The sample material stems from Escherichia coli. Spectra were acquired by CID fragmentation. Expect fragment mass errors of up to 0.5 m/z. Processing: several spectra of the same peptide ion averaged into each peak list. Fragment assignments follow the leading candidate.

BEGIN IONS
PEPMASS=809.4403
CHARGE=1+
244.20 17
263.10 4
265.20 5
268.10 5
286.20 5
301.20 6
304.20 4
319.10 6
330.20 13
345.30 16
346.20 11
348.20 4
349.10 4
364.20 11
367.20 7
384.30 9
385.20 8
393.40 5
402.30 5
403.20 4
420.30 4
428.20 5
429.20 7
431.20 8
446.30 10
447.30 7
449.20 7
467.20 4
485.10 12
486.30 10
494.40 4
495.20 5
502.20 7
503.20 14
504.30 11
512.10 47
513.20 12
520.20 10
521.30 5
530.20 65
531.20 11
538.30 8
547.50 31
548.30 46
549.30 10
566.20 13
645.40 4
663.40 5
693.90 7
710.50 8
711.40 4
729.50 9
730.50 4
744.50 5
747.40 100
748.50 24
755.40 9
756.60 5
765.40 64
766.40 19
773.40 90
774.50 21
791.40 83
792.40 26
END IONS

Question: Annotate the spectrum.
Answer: {"244.20": "y2 +PK", "345.30": "y3 +T", "446.30": "y4 +T", "547.50": "y5 +T", "364.20": "b3 +VYT", "566.20": "b5 +TT", "548.30": "b5-18", "791.40": "precursor-18", "549.30": "b5-18 M+1"}

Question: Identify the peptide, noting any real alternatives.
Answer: VYTTTPK
Estimated confidence: 0.99

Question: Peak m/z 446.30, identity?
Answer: m/z 446.30 represents y4, namely the last 4 residues (TTPK), charge 1+.

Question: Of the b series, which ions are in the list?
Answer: b3 and b5.

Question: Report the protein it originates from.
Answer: Small ribosomal subunit protein uS12 (rpsL, P0A7S3), residues 37 to 43.